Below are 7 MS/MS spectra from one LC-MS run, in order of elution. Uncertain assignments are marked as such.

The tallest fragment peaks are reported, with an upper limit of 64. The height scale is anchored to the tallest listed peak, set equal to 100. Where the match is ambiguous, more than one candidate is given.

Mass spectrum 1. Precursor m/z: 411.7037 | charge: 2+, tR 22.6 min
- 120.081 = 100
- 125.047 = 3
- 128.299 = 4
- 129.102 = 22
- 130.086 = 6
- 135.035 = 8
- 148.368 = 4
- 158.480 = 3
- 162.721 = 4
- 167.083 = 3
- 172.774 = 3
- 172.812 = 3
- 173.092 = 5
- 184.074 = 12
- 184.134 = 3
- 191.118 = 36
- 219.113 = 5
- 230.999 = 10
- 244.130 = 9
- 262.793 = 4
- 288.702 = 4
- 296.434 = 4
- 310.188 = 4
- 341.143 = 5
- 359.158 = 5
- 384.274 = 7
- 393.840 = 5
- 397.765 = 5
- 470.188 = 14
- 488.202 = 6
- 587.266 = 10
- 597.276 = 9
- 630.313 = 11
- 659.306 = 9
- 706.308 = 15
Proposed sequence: no reliable match

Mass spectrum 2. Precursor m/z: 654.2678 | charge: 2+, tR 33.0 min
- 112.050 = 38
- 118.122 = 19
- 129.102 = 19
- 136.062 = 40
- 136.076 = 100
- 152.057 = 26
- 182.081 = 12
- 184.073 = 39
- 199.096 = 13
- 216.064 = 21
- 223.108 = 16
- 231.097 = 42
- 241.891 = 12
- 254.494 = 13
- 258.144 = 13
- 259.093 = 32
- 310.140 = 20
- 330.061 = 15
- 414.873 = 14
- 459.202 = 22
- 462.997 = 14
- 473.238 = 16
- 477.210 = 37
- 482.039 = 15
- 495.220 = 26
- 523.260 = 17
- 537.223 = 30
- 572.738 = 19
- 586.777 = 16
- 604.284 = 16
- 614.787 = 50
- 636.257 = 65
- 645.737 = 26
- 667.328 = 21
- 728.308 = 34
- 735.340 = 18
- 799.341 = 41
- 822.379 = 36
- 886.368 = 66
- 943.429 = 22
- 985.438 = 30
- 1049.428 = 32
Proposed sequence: EEYSAM[Oxidation]RDQY
Chance of being right: 0.80
Interpreted peaks:
* 182.08 = y1
* 310.14 = y2
* 728.31 = y5
* 799.34 = y6
* 886.37 = y7
* 1049.43 = y8
* 259.09 = b2
* 735.34 = y6-64
* 822.38 = y7-64
* 985.44 = y8-64
* 231.10 = a2
* 136.08 = Y immonium

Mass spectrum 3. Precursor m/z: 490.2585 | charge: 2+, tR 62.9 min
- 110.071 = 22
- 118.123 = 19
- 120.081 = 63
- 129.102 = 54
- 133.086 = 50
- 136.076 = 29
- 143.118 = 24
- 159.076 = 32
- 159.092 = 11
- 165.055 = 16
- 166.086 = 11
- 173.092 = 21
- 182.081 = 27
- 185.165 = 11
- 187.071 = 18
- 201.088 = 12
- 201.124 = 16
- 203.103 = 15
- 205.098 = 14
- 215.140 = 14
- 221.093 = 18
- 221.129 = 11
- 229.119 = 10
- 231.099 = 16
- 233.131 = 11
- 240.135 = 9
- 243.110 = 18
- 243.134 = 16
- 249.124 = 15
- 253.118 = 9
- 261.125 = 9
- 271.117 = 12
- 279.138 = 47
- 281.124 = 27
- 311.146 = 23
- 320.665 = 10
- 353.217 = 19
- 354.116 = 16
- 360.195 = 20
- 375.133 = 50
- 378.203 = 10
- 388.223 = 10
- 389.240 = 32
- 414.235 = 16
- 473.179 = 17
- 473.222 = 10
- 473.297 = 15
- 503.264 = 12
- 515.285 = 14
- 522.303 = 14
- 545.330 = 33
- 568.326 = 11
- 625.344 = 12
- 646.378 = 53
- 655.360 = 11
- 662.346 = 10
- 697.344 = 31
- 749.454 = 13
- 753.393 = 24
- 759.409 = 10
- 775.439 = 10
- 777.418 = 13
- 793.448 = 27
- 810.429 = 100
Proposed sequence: GEFTGVKEL
Chance of being right: 0.95
Modified residues: none
Theoretical neutral mass: 978.5022 Da
Share of listed intensity explained: 23%
Bond coverage: 4 of 8
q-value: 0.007
From protein: Epidermal growth factor receptor substrate 15-like 1 (EPS15L1, Q9UBC2)
Position in protein: 378-386
Species: Homo sapiens
Interpreted peaks:
* 389.24 = y3
* 545.33 = y5
* 646.38 = y6
* 793.45 = y7
* 187.07 = b2
* 243.13 = y2-18
* 775.44 = y7-18
* 388.22 = y7-18^2
* 159.08 = a2
* 414.24 = internal GVKE
* 120.08 = F immonium

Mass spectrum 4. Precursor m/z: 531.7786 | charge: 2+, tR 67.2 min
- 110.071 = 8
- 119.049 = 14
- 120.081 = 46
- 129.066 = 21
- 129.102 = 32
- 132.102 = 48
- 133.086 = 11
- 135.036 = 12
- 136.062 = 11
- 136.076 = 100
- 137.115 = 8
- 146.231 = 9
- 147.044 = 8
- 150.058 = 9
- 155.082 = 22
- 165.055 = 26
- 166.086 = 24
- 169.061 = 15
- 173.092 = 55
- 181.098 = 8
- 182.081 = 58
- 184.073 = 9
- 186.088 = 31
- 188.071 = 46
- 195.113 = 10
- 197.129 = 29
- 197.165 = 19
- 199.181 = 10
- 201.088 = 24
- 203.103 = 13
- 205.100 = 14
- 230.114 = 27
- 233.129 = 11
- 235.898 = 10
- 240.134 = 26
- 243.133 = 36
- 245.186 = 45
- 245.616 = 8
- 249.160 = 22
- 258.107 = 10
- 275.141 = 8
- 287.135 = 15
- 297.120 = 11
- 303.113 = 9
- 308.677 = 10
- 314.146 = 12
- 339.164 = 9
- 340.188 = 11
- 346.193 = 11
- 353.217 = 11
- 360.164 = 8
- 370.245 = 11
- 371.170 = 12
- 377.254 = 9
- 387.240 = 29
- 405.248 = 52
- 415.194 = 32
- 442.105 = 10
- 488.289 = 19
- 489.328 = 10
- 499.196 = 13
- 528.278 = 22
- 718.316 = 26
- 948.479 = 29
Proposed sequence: none found

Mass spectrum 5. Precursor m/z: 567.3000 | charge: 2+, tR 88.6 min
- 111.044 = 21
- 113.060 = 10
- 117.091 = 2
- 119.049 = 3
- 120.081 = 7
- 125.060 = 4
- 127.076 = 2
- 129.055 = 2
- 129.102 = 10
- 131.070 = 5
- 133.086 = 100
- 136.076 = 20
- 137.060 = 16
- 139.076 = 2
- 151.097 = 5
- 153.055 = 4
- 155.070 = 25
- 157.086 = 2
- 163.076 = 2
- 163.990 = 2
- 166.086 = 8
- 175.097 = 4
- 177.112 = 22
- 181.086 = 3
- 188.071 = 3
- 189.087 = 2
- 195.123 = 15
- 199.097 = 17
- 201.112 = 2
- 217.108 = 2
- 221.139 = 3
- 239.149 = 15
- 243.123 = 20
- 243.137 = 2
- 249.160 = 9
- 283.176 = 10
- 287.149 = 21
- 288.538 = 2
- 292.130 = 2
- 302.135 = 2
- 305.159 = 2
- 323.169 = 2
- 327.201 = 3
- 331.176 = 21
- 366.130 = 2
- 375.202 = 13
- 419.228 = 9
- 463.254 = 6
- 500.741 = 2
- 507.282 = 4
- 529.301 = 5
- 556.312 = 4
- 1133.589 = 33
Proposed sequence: none found

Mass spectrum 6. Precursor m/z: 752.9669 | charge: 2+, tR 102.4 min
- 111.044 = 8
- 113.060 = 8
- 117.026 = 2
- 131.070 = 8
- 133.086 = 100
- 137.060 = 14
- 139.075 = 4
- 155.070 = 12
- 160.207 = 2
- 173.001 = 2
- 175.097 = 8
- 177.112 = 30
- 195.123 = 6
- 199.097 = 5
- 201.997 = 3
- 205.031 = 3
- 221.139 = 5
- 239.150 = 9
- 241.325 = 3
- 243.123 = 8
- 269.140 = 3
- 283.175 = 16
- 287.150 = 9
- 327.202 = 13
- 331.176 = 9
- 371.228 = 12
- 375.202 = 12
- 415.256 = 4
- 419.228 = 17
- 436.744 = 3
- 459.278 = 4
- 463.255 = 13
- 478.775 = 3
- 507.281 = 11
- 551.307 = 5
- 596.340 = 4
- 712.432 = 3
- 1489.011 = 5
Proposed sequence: unknown

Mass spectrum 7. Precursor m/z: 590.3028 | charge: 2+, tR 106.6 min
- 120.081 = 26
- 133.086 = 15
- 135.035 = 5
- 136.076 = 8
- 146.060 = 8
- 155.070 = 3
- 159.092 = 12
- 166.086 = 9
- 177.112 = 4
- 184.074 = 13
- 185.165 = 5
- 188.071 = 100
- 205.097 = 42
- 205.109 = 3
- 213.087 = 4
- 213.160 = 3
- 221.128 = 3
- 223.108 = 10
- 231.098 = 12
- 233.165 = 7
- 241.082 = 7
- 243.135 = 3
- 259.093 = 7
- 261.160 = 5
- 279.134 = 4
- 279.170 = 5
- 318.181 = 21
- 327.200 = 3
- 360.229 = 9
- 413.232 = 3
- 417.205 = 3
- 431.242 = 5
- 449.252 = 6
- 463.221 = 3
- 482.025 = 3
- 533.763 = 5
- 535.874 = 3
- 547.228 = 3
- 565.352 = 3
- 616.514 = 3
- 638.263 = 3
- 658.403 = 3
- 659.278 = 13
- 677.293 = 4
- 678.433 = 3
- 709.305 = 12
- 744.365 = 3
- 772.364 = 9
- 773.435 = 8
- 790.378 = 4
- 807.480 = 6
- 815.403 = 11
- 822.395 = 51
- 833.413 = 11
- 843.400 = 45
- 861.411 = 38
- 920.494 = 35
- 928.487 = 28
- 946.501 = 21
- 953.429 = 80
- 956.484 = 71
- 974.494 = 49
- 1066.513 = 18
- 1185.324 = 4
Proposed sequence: unidentified
Seems to contain ions of: EEFDRLALW [z=2] - y1 205.10, b2 259.09, y2 318.18, y5 658.40, b5 677.29, y6 773.44, b6 790.38, b7 861.41, y7 920.49, b8 974.49

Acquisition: Species of origin: Homo sapiens. Sample details: material: primary tumor tissue (sigmoid colon); clinical group: colon adenocarcinoma; extract: HLA class I peptides (W6/32 immunoprecipitation). The peptides were analyzed without enzymatic digestion. MS instrument: Orbitrap Ascend.